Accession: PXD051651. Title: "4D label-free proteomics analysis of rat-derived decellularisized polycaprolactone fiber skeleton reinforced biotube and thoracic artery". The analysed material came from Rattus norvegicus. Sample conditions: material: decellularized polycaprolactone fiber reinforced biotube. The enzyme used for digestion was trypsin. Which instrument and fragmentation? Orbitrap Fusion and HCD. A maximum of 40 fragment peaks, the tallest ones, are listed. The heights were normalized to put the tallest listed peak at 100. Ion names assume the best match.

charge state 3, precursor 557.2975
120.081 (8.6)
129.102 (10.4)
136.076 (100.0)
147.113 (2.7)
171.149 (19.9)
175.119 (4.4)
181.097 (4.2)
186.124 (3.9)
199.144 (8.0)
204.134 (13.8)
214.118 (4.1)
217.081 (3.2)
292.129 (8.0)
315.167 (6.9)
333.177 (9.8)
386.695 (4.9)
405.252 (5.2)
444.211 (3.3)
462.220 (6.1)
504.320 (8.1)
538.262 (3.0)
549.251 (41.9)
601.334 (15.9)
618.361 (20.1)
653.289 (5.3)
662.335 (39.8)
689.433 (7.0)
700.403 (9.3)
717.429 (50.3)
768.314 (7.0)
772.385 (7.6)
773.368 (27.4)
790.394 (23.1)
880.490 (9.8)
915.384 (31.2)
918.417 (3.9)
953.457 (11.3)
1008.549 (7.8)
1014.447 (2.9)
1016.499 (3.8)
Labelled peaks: 147.113 is y(1) | 204.134 is y(2) | 333.177 is y(3) | 462.220 is y(4) | 549.251 is y(5) | 662.335 is y(6) | 790.394 is y(7) | 953.457 is y(8) | 405.252 is b(3) | 504.320 is b(4) | 618.361 is b(5) | 717.429 is b(6) | 880.490 is b(7) | 1008.549 is b(8) | 129.102 is y(1)-H2O | 186.124 is y(2)-H2O | 315.167 is y(3)-H2O | 444.211 is y(4)-H2O | 772.385 is y(7)-H2O | 773.368 is y(7)-NH3 | 386.695 is y(7)-H2O++ | 601.334 is b(5)-NH3 | 700.403 is b(6)-NH3 | 689.433 is a(6) | 214.118 is internal-VN | 217.081 is internal-SE | 292.129 is internal-YQ | 136.076 is Imm-Y
Candidate sequences:
* KYIVNVYQISEEGK, probability 99%
Modified residues: none; Elemental formula: C76H120N18O24; Error: -1.0 ppm; Explained intensity: 82%; Protein match: Fibronectin (Fn1, P04937); Location: 784-797; Protein's organism: Rattus norvegicus
Likely also present: VVFDDTFDR, charge 2, m/z 557.26; its peaks: 175.119 is y(1) | 199.144 is b(2) | 538.262 is y(4) | 653.289 is y(5) | 768.314 is y(6) | 915.384 is y(7) | 1014.447 is y(8)